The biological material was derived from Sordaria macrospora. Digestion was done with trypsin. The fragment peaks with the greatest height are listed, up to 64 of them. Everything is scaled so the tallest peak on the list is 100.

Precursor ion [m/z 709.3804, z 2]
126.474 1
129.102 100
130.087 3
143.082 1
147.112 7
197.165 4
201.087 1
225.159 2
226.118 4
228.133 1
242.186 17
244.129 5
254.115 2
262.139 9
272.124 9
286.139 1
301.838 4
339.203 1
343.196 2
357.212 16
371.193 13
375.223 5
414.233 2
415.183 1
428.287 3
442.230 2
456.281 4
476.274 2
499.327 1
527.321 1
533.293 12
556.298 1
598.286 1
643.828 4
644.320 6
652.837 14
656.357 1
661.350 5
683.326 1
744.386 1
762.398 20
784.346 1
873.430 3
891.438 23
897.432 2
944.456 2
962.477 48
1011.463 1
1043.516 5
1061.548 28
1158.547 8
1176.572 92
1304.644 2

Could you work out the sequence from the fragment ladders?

The precursor sits at m/z 709.3804 with charge 2+, so the neutral mass is 1416.746 Da.

y ladder, read from the C-terminal end, beginning with water plus a proton (19.018):
y1 147.112: +128.094 = K
y2 262.139: +115.027 = D
y3 375.223: +113.084 = L/I
y4 476.274: +101.051 = T
y5 533.293: +57.019 = G
y6 661.350: +128.057 = Q
y7 762.398: +101.048 = T
y8 891.438: +129.040 = E
y9 962.477: +71.039 = A
y10 1061.548: +99.071 = V
y11 1176.572: +115.024 = D
Between the last y ion and the whole peptide (MH+): 241.18 = a gap that fits K + L/I (order open)

Beginning at a proton (1.007), read the b ions from the N-terminus:
b2 242.186: +241.179 = a gap that fits K + L/I (order open)
b3 357.212: +115.026 = D
b4 456.281: +99.069 = V
b5 527.321: +71.040 = A
b6 656.357: +129.036 = E

Together the steps give <gap 241.179>DVAETQGTLDK, with each open stretch written as its mass. I and L are not distinguished.

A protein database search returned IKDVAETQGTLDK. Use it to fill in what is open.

- IK: calculated 241.179, observed 241.179
Whole peptide: calculated 1416.746 Da, measured 1416.746.

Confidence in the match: 99%
Marked peaks: {"y1-18": 129.102, "y1-17": 130.087, "y1": 147.112, "int AE": 201.087, "b2-17": 225.159, "b2": 242.186, "y2-18": 244.129, "y2": 262.139, "int DVA": 286.139, "b3-18": 339.203, "int KDV": 343.196, "b3": 357.212, "y3": 375.223, "int KDVA": 414.233, "int DVAE": 415.183, "a4": 428.287, "b4": 456.281, "y4": 476.274, "a5": 499.327, "b5": 527.321, "y5": 533.293, "y12-18(2+)": 643.828, "y6-17": 644.320, "y12(2+)": 652.837, "b6": 656.357, "y6": 661.350, "y7-18": 744.386, "y7": 762.398, "y8-18": 873.430, "y8": 891.438, "y9": 962.477, "y10": 1061.548, "y11": 1176.572}